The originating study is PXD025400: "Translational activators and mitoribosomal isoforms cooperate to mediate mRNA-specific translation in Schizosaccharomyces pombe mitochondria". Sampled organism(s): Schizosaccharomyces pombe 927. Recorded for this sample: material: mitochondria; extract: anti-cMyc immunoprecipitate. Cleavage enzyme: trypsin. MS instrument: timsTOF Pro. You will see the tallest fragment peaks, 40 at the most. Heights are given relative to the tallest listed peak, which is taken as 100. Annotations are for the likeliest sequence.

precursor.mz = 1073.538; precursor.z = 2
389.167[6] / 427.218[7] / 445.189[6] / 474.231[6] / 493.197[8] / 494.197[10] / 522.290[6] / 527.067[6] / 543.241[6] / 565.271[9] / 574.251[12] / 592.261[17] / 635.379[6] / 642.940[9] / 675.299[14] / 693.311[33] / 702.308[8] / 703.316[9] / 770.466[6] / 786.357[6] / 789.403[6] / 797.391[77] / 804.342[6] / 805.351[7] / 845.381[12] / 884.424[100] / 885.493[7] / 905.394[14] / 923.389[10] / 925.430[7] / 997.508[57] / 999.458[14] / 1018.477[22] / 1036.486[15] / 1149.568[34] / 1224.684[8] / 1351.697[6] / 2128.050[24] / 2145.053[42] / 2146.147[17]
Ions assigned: y(7) at 797.391 | y(8) at 884.424 | y(9) at 997.508 | b(4) at 493.197 | b(5) at 592.261 | b(6) at 693.311 | b(9) at 1036.486 | b(10) at 1149.568 | b(5)-H2O at 574.251 | b(6)-H2O at 675.299 | b(7)-H2O at 804.342 | b(8)-H2O at 905.394 | b(9)-H2O at 1018.477
Putative IDs:
  ETDFVTETLILSPDNQAPR (confidence 0.90)
Modifications: none; Molecular formula: C93H148N24O34; Explained intensity: 61%; Bond coverage: 7 of 18; From protein: Vigilin 1 (vgl1, O59810); Protein's organism: Schizosaccharomyces pombe